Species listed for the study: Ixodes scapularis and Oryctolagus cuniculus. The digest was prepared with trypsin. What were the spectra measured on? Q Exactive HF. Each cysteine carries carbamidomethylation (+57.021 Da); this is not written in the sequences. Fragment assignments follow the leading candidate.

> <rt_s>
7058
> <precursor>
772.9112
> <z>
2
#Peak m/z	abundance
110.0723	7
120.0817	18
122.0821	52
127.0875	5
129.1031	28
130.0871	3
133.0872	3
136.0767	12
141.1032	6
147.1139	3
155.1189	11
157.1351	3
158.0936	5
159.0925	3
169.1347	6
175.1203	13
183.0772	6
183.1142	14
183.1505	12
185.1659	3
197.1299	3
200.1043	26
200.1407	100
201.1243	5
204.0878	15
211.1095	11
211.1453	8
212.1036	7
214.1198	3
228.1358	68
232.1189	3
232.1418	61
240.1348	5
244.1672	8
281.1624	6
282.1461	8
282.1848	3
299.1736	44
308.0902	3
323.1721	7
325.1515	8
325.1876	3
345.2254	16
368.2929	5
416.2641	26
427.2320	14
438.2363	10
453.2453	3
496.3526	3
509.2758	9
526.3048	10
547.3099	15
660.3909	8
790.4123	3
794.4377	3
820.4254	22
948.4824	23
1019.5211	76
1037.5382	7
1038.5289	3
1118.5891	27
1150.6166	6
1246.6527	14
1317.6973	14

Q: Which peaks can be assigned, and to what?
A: 175.1203 (y1 +R), 232.1418 (y2 +G), 345.2254 (y3 +I), 416.2641 (y4 +A), 547.3099 (y5 +M), 660.3909 (y6 +L), 820.4254 (y7 +C), 948.4824 (y8 +Q), 1019.5211 (y9 +A), 1118.5891 (y10 +V), 1246.6527 (y11 +Q), 1317.6973 (y12 +A), 228.1358 (b2 +NI), 299.1736 (b3 +A), 427.2320 (b4 +Q), 526.3048 (b5 +V), 158.0936 (y1-NH3), 211.1095 (b2-NH3), 281.1624 (b3-H2O), 282.1461 (b3-NH3), 509.2758 (b5-NH3), 200.1407 (a2), 200.1043 (int AQ)

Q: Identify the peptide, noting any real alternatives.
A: NIAQVAQCLMAIGR, probability 0.99

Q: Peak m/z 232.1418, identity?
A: That's y2 at m/z 232.1418, in other words the last 2 residues (GR), charge 1+.